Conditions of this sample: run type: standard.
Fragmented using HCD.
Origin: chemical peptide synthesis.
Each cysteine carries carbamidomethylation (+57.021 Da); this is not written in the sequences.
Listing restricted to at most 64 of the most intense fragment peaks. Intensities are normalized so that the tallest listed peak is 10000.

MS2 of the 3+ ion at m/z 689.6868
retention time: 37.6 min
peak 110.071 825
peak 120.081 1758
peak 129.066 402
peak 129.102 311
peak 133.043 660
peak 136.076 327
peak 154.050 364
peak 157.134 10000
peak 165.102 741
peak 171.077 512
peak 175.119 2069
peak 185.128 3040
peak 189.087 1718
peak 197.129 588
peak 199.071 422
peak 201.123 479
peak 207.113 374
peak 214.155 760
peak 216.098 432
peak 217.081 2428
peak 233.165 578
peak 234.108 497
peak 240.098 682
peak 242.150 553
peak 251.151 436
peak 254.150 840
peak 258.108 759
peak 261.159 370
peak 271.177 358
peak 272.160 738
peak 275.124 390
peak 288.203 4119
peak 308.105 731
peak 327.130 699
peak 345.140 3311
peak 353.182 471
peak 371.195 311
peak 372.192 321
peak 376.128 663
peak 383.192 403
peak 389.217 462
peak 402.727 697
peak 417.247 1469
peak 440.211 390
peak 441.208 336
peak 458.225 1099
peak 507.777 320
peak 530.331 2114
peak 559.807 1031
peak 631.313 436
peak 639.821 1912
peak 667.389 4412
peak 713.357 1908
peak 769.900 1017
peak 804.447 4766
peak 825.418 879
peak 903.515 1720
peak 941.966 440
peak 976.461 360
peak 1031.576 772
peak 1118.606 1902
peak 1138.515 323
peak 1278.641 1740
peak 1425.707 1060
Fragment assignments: 157.13 [a2], 804.45 [y6], 667.39 [y5], 288.20 [y2], 345.14 [internal-SEQ], 185.13 [b2], 217.08 [internal-SE], 530.33 [y4], 175.12 [y1], 639.82 [y10++], 713.36 [y11++], 1118.61 [y9], 120.08 [imm(F)], 1278.64 [y10], 903.52 [y7], 189.09 [internal-SE-CO], 417.25 [y3], 458.23 [internal-ISEQ], 1425.71 [y11], 559.81 [y9++], 769.90 [y12++], 825.42 [y13-NH3++], 254.15 [b3-H2O], 110.07 [imm(H)], 1031.58 [y8], 214.16 [internal-QL-CO], 258.11 [internal-EQ], 272.16 [b3], 308.11 [internal-FC], 327.13 [internal-SEQ-H2O], 402.73 [y6++], 240.10 [internal-EQ-H2O], 376.13 [internal-CSQ], 133.04 [imm(C(cam))], 233.17 [internal-LF-CO], 242.15 [internal-QL], 201.12 [internal-IS], 353.18 [internal-EQL-H2O], 389.22 [internal-QLF], 941.97 [y15++], 631.31 [y10-NH3++], 251.15 [internal-HL], 216.10 [internal-SQ], 199.07 [internal-SE-H2O], 383.19 [b4-H2O], 275.12 [internal-HH], 261.16 [internal-LF], 271.18 [y2-NH3], 507.78 [y8-NH3++], 371.20 [internal-EQL]
Match: AISEQLFCSQVHHLEIR (0.99)
Mods: only the fixed ones | Molecular formula: C90H143N27O27S | Precursor mass error: +0.9 ppm | Intensity explained: 92% | Bond coverage: 14 of 16 | Precursor neutral mass: 2066.039 Da